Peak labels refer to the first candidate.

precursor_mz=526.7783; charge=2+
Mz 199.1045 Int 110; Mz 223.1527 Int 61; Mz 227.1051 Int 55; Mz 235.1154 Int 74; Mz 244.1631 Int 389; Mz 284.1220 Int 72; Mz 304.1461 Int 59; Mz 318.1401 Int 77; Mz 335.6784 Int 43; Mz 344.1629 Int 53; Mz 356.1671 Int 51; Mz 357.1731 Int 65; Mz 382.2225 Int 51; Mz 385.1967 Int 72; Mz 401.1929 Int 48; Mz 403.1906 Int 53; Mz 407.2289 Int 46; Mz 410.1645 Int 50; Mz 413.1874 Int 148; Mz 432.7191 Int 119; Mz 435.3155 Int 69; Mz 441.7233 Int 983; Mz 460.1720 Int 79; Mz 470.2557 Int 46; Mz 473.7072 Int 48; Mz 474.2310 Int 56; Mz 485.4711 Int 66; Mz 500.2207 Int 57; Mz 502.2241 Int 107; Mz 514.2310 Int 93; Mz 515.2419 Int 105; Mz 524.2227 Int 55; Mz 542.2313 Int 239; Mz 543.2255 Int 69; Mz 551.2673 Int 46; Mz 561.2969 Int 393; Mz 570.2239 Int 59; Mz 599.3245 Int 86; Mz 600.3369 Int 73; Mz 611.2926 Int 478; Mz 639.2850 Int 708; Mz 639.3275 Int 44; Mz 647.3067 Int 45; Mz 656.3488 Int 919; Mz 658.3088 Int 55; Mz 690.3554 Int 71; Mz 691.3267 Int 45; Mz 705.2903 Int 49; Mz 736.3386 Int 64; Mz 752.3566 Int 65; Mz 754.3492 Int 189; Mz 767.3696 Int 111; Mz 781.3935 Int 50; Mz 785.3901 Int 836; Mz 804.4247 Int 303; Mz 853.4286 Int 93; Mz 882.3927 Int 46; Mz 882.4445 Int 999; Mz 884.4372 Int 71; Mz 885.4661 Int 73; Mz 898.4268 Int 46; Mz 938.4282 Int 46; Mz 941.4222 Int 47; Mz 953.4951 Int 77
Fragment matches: y2 = 244.1631 | y5 = 599.3245 | y6 = 656.3488 | y7 = 785.3901 | y8 = 882.4445 | y8^2 = 441.7233 | y6-17 = 639.3275 | y7-18 = 767.3696 | y8-18^2 = 432.7191 | int(HP) = 235.1154 | int(PEG) = 284.1220 | int(FAH) = 356.1671 | int(GFAH) = 413.1874 | int(PEGFA) = 502.2241 | int(PEGFAH) = 639.2850
Interpretation: GLPEGFAHPK 0.99
PTMs: none
Elemental formula: C49H73N13O13
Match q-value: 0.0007
Order taken from the database: G1-L2, F6-H8, P9-K10

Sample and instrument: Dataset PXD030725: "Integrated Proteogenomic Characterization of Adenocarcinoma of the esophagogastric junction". The sample was sourced from Homo sapiens. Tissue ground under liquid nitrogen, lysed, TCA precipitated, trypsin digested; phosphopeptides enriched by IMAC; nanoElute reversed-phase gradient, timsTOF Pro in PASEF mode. The sample: material: esophagogastric junction tissue. Digestion protease: trypsin.